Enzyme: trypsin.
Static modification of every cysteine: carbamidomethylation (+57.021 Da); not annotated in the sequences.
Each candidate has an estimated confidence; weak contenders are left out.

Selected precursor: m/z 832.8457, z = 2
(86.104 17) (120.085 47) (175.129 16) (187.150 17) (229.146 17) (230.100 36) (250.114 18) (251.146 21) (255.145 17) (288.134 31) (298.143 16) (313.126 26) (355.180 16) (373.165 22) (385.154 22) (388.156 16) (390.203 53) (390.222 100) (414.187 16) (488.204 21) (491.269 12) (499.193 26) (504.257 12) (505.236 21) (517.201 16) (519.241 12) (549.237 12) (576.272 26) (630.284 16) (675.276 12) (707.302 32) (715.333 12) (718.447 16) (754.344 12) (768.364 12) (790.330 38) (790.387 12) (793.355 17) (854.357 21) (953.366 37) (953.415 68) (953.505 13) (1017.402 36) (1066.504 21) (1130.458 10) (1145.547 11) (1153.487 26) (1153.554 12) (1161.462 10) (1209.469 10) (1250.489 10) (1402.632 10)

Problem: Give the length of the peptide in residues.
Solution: It has 15 residues.

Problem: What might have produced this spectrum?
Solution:
  EGFNSIYM(ox)MADSGAR | probable, 90%
  EGFNSIYMM(ox)ADSGAR | outside chance, 5%

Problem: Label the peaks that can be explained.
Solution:
- 390.203: y4
- 505.236: y5 +D
- 576.272: y6 +A
- 707.302: y7 +M
- 854.357: y8 +M(ox)
- 1017.402: y9 +Y
- 1130.458: y10 +I
- 768.364: y14²⁺
- 488.204: y5-NH3
- 953.415: y9-CH4SO
- 1066.504: y10-CH4SO
- 517.201: b5-H2O
- 630.284: b6-H2O
- 793.355: b7-H2O

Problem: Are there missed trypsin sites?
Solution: None.

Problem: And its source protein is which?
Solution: Bifunctional DNA-directed RNA polymerase subunit beta-beta' (rpoBC, O25806, Helicobacter pylori), residues 2082 to 2096.

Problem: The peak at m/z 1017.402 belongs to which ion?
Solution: m/z 1017.402 is labelled y9, which refers to the last 9 residues (YMMADSGAR), charge 1+.

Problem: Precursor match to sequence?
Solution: The calculated m/z is 832.8558, so the error is -12.1 ppm.